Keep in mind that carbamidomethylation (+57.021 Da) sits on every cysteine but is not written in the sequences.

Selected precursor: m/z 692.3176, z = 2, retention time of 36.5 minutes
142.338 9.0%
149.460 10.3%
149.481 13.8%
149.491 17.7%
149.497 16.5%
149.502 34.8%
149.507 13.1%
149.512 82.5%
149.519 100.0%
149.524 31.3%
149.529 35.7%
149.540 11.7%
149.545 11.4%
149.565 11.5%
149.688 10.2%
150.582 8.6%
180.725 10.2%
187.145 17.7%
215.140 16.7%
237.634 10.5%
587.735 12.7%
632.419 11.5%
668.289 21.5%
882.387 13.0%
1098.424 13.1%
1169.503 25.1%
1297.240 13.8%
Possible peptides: {"ITDTADVYDENK": "90%"}
Monoisotopic mass: 1382.6202 Da; Mass error: +0.4 ppm; Protein match: MORN repeat protein, putative (PBANKA_1405000, A0A509AQY3); Position in protein: 85-96
Fragment annotation: 668.289 -> y5, 882.387 -> y7, 1169.503 -> y10, 215.140 -> b2, 187.145 -> a2

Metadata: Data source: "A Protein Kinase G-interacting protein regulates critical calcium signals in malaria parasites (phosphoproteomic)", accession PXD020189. Material from Plasmodium berghei ANKA was analysed. Experimental condition: strain: ANKA. Proteolytic enzyme: trypsin. For these measurements the instrument was Orbitrap Fusion Lumos.